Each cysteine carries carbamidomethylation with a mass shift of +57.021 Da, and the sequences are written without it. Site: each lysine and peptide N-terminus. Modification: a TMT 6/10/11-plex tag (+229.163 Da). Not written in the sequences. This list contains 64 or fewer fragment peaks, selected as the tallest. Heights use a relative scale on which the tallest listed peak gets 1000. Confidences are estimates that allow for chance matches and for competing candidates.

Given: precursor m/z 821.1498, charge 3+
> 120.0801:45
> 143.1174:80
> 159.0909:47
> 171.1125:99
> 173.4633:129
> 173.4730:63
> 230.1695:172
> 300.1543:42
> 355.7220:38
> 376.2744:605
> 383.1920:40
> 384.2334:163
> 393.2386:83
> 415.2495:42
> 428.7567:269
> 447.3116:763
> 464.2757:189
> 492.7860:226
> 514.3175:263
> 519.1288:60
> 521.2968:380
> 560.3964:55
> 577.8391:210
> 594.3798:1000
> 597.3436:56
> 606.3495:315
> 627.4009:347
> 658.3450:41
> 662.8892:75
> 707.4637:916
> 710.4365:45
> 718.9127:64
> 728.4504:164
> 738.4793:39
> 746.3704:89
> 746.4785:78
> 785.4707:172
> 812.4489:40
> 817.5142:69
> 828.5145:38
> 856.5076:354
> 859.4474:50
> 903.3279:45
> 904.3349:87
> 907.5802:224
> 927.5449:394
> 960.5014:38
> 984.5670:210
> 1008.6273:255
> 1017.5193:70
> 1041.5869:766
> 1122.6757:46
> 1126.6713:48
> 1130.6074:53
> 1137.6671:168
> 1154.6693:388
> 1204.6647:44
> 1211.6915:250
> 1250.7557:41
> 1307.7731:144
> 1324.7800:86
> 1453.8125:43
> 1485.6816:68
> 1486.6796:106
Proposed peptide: NAVITGAAGGIGLETSILFAK, 99%
Modified residues: only the fixed ones
Formula: C106[13C]8H191N25[15N]2O32
Monoisotopic mass: 2460.4358 Da
Mass error: -3.3 ppm
Explained intensity: 70%
Bond coverage: 18 of 20
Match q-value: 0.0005
Source protein: Putative short-chain protein (CTHT_0010790, G0S0P8)
Measured neutral mass: 2460.428 Da
Ion assignments:
ion	m/z
imm F	120.0801
internal AV-CO	143.1174
internal AV	171.1125
tag ion	230.1695
internal GLE	300.1543
y1	376.2744
b2	415.2495
y2	447.3116
b3	514.3175
y3	594.3798
b4	627.4009
y4	707.4637
b5-H2O	710.4365
b5	728.4504
b6	785.4707
a7	828.5145
b7	856.5076
y6	907.5802
b8	927.5449
b9	984.5670
y7	1008.6273
b10	1041.5869
a11	1126.6713
y8	1137.6671
b11	1154.6693
b12	1211.6915
y9	1250.7557
y10	1307.7731
b13	1324.7800
b14	1453.8125

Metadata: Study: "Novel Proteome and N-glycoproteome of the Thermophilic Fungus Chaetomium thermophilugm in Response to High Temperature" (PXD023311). This one is from Thermochaetoides thermophila. Sample conditions: strain: CGMCC 3.17990; material: mycelium; medium: CCM medium; time: 3 days growth; temperature: 30, 50 and 55 °C mixed in one TMT set; fraction: 5. The proteins had been digested by trypsin. Peptides were fragmented with HCD and the spectra were recorded on Q Exactive Plus.